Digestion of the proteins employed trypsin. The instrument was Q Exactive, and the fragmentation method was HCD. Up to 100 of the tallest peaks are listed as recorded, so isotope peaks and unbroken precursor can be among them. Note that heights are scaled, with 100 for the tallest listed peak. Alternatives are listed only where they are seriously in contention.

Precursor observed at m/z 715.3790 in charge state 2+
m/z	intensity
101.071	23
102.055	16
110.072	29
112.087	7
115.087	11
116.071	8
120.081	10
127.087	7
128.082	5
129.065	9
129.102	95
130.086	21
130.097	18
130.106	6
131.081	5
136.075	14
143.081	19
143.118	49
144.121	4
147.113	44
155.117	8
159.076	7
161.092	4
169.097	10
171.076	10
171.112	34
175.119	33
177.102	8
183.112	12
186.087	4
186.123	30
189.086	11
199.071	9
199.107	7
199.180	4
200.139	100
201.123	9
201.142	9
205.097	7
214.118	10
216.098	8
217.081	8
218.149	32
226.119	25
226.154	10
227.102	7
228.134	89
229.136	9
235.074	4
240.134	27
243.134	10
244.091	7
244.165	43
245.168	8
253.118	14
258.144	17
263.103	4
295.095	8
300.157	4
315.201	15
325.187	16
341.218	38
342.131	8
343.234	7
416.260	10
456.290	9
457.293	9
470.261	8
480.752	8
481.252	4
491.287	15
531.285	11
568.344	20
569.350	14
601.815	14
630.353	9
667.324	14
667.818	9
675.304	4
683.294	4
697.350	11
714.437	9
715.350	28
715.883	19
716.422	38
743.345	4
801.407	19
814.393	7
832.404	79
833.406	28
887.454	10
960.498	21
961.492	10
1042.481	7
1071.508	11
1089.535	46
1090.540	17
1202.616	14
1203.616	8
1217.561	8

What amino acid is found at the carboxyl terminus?
K, that is, lysine.

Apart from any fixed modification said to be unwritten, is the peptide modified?
Modifications to report: none.

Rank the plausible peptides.
NLIEKPEDSSVAK
How sure: secure, 99%

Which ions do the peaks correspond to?
ion	m/z
y1 +K	147.113
y2 +A	218.149
y8	832.404
y9 +K	960.498
y9^2+	480.752
y10 +E	1089.535
y11 +I	1202.616
y11^2+	601.815
b2 +NL	228.134
b3 +I	341.218
b4 +E	470.261
y1-H2O	129.102
y1-NH3	130.086
y2-NH3	201.123
y8-H2O	814.393
a2	200.139
int SVA-H2O	240.134
int SVA	258.144
int PED	342.131
imm(E)	102.055
y1-H2O isotope	130.106
a2 isotope	201.142
b2 isotope	229.136
y9^2+ isotope	481.252
y8 isotope	833.406
y10 isotope	1090.540
y11 isotope	1203.616

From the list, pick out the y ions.
y1, y2, y8, y9, y10 and y11.